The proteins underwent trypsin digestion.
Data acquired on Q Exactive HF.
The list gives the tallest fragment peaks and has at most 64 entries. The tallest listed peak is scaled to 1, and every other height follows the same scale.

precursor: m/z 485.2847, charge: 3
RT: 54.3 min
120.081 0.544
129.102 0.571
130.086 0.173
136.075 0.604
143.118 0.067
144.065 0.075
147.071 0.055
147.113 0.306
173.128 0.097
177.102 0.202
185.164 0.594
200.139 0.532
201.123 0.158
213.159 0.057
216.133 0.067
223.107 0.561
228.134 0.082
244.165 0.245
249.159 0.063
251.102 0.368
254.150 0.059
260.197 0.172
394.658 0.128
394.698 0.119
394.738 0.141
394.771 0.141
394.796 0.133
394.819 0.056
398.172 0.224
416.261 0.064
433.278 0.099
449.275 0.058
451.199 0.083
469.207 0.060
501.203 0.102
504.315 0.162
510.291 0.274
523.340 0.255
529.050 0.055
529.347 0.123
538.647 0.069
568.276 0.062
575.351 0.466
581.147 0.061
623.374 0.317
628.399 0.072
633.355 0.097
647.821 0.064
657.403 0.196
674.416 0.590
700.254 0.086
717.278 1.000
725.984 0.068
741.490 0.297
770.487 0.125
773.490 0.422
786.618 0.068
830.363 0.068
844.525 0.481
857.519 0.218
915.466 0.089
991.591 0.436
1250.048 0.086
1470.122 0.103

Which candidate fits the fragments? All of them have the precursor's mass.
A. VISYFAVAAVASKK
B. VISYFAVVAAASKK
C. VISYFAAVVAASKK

(B)
The counts of b and y ions that match are 7 for A, 9 for B and 7 for C.

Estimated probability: 0.99
Matched peaks: 147.113 y1, 433.278 y4, 504.315 y5, 575.351 y6, 674.416 y7, 773.490 y8, 844.525 y9, 991.591 y10, 213.159 b2, 129.102 y1-H2O, 130.086 y1-NH3, 185.164 a2, 398.172 int SYF, 469.207 int SYFA, 120.081 immonium F, 136.075 immonium Y
Looks chimeric with: LSLQLQLR/2 at m/z 485.80, with 201.123 b2, 416.261 y3, 529.347 y4, 657.403 y5, 770.487 y6, 857.519 y7